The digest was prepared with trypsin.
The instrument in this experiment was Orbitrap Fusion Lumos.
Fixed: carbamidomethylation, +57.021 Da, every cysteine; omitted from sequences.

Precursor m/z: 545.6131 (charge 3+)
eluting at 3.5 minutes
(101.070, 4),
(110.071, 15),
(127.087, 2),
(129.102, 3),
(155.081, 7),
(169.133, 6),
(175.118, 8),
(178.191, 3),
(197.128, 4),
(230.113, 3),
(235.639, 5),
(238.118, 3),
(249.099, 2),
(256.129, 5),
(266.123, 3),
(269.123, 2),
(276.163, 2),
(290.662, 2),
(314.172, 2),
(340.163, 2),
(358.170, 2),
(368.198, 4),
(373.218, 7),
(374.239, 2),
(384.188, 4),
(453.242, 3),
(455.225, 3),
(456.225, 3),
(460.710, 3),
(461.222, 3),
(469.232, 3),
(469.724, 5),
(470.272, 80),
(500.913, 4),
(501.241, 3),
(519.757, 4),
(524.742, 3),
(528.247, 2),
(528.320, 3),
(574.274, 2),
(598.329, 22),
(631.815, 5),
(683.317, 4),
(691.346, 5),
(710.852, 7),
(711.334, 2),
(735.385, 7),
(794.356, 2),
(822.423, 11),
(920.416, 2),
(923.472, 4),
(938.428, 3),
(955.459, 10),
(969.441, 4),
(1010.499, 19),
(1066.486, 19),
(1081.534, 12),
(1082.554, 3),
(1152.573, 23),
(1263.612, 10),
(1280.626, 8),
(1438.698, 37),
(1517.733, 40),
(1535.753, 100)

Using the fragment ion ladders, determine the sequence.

Neutral mass 1633.817 Da (precursor m/z 545.6131, 3+).

Starting from water plus a proton (19.018), the y series reads from the C-terminus:
y1 175.118: +156.100 = R
y2 276.163: +101.045 = T
y3 373.218: +97.055 = P
y4 470.272: +97.054 = P
y5 598.329: +128.057 = Q
y6 735.385: +137.056 = H
y7 822.423: +87.038 = S
y8 923.472: +101.049 = T
y9 1010.499: +87.027 = S
y10 1081.534: +71.035 = A
y11 1152.573: +71.039 = A
y12 1280.626: +128.053 = Q
y14 1438.698: +158.072 = a mass that would fit A + S, or G + T
y15 1535.753: +97.055 = P
Delta (MH+ - last y): 99.07 = V

From these steps alone: VP<158.072>QAASTSHQPPTR.

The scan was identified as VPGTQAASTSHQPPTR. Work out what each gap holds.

158.072 = GT (calculated 158.069)
The peptide's calculated mass is 1633.817 Da.

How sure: confident
Labelled peaks: 1535.75 [y15]; 470.27 [y4]; 1517.73 [y15-18]; 1438.70 [y14]; 1152.57 [y11]; 598.33 [y5]; 1010.50 [y9]; 110.07 [H immonium]; 1081.53 [y10]; 822.42 [y7]; 1263.61 [y12-17]; 175.12 [y1]; 1280.63 [y12]; 710.85 [y14-18(2+)]; 155.08 [internal PG]; 373.22 [y3]; 735.39 [y6]; 169.13 [a2]; 235.64 [y4(2+)]; 691.35 [y13(2+)]; 256.13 [internal PGT]; 101.07 [Q immonium]; 197.13 [b2]; 368.20 [y6(2+)]; 384.19 [internal PGTQ]; 923.47 [y8]; 453.24 [y4-17]; 238.12 [internal PGT-18]; 230.11 [internal TQ]; 455.23 [internal PGTQA]; 266.12 [internal HQ]; 127.09 [internal PG-28]; 711.33 [y14-17(2+)]; 290.66 [y5-18(2+)]; 276.16 [y2]; 574.27 [b12-18(2+)]; 358.17 [internal GTQA]